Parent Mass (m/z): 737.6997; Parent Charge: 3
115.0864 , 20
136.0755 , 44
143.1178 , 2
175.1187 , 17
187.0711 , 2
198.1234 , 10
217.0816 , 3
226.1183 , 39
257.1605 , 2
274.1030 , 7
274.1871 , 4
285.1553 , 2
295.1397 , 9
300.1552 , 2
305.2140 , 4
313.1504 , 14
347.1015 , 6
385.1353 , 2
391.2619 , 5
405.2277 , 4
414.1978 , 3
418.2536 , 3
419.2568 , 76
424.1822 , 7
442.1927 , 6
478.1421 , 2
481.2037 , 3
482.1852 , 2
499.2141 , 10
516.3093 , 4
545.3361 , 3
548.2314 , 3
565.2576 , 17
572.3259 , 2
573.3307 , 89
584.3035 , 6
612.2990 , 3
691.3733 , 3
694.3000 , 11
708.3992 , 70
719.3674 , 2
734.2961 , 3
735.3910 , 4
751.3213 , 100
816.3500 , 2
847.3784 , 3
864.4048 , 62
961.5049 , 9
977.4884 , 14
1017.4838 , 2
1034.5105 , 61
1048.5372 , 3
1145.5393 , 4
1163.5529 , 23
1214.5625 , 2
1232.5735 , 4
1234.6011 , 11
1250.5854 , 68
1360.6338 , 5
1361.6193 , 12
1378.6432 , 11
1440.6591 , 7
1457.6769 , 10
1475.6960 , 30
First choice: [TMTpro]-NPGYPQSEGLLGEC[Carbamidomethyl]MVR
Match confidence: confident, 99%
Matched intensity: 85% | Bond coverage: 16 of 16 | Observed mass: 2210.077 Da | Stretches of unproven order: none
Explained peaks: imm(Y) = 136.0755, y1 = 175.1187, internal EG = 187.0711, internal PQ-CO = 198.1234, internal SE = 217.0816, internal PQ = 226.1183, y2-NH3 = 257.1605, internal SEG = 274.1030, y2 = 274.1871, internal PQS-H2O = 295.1397, internal EGL = 300.1552, intact tag = 305.2140, internal PQS = 313.1504, internal GEC[Carbamidomethyl] = 347.1015, a1 = 391.2619, y3 = 405.2277, b1 = 419.2568, internal PQSE = 442.1927, internal GEC[Carbamidomethyl]M = 478.1421, internal PQSEG = 499.2141, b2 = 516.3093, a3 = 545.3361, y4-NH3 = 548.2314, y4 = 565.2576, b3 = 573.3307, internal PQSEGL = 612.2990, y5 = 694.3000, b4-NH3 = 719.3674, y6-NH3 = 734.2961, y6 = 751.3213, y7-NH3 = 847.3784, y7 = 864.4048, b6 = 961.5049, y8 = 977.4884, y9-NH3 = 1017.4838, y9 = 1034.5105, b7 = 1048.5372, y10-H2O = 1145.5393, y10 = 1163.5529, y11-H2O = 1232.5735, b9 = 1234.6011, y11 = 1250.5854, y12-H2O = 1360.6338, y12-NH3 = 1361.6193, y12 = 1378.6432, y13-H2O = 1457.6769, y13 = 1475.6960

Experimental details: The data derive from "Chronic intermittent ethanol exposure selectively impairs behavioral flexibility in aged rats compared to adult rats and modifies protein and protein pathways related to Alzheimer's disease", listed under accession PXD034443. Organism: Rattus norvegicus. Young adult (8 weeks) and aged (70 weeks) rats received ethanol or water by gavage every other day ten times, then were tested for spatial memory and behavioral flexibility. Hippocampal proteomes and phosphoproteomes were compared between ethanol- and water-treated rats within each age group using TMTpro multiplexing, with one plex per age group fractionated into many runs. The sample: material: hippocampus; time: aged (70 weeks old at start); tmt mix: ethanol gavage and water gavage rats; fraction: 20. The digest was prepared with trypsin. The instrument was Q Exactive HF.